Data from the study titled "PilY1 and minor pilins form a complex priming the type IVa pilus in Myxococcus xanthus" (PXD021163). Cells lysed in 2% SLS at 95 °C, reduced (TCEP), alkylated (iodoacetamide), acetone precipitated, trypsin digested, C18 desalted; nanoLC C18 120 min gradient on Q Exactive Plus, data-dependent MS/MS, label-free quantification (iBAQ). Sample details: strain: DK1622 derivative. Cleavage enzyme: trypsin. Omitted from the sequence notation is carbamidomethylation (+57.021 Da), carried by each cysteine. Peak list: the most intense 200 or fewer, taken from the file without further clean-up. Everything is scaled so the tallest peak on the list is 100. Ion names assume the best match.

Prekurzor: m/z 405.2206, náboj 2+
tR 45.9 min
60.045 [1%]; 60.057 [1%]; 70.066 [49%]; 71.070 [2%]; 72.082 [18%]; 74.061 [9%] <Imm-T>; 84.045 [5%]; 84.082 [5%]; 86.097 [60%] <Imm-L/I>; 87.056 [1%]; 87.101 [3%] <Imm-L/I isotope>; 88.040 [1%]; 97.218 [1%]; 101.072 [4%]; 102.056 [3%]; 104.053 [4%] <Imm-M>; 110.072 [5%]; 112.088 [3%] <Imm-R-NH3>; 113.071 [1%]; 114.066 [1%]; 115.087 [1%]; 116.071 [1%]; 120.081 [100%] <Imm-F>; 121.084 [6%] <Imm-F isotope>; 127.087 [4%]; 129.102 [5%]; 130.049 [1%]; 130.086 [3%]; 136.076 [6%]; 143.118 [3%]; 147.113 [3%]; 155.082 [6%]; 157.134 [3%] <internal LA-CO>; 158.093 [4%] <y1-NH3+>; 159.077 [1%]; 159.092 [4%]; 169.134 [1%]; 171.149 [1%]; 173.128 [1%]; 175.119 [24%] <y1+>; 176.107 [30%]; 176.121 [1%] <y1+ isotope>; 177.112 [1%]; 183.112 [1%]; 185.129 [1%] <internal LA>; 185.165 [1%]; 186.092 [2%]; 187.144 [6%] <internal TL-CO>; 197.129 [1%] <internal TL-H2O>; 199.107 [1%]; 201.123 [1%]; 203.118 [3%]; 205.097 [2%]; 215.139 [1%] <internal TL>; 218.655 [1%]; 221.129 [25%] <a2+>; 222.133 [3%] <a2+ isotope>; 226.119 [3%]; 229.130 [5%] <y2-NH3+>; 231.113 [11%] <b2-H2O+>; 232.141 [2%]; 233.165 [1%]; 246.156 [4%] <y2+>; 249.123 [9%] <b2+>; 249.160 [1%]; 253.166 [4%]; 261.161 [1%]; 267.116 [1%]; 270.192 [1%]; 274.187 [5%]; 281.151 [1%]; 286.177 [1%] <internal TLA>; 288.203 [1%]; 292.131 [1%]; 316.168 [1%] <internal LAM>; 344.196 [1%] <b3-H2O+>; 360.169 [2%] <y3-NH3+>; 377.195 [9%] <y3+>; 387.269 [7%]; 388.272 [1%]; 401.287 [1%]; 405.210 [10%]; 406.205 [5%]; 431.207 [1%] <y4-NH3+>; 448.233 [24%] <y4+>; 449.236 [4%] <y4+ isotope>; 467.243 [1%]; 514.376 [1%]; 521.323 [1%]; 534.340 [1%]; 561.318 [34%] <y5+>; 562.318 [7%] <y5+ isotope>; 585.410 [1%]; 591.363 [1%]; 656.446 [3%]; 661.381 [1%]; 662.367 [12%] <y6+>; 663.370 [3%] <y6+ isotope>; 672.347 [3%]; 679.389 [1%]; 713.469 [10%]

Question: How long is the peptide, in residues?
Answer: 7 residues in total.

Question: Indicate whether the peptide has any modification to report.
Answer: Modifications to report: none.

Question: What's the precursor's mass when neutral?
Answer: Taking the proton mass 1.00728 off the m/z and then multiplying by 2 gives 808.427 Da.

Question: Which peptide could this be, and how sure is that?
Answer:
1) FTLAMAR (confident, 99%)
Apparently also in the isolation window: LRPPGTGFIVR (3+, m/z 404.91): b2+ 270.192 | y2+ 274.187 | y3+ 387.269 | b5+ 521.323 | y4+ 534.340 | y5+ 591.363 | b7+ 679.389